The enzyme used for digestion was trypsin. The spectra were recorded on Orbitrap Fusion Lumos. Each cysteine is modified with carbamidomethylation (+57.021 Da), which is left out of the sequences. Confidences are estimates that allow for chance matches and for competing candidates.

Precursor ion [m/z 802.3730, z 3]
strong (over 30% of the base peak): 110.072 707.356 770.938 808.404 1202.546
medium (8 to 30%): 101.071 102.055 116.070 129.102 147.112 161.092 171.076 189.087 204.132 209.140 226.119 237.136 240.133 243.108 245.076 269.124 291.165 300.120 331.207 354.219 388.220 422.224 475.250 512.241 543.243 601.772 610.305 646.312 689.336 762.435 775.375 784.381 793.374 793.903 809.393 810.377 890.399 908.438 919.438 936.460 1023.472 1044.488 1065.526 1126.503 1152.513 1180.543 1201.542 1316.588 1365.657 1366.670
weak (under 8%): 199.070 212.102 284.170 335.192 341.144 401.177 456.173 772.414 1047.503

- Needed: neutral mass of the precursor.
  Using (m/z − 1.00728) × 3, the mass is 2404.097 Da.

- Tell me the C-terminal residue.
  Lysine, K.

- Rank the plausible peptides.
  TSEPQKPNEDVDEQTPSTSSTK
Match probability: 99%

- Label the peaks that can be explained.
  y7 at 707.356, y8 at 808.404, y1-H2O at 129.102, b3-H2O at 300.120, b2-H2O at 171.076, y11 at 1180.543, imm. Q at 101.071, y9 at 936.460, imm. E at 102.055, b10 at 1126.503, a2 at 161.092, b2 at 189.087, y19^2 at 1044.488, y9-NH3 at 919.438, y4 at 422.224, y6 at 610.305, y2-NH3^2 at 116.070, y1 at 147.112, b5 at 543.243, internal-PNED at 456.173, y3 at 335.192, y10-H2O at 1047.503, internal-PNE at 341.144

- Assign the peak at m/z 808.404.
  At m/z 808.404: y8, corresponding to the last 8 residues (TPSTSSTK), charge 1+.

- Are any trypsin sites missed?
  There are none.

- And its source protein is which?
  Uncharacterized protein CXorf51A (CXorf51A, A0A1B0GTR3), residues 5 to 26.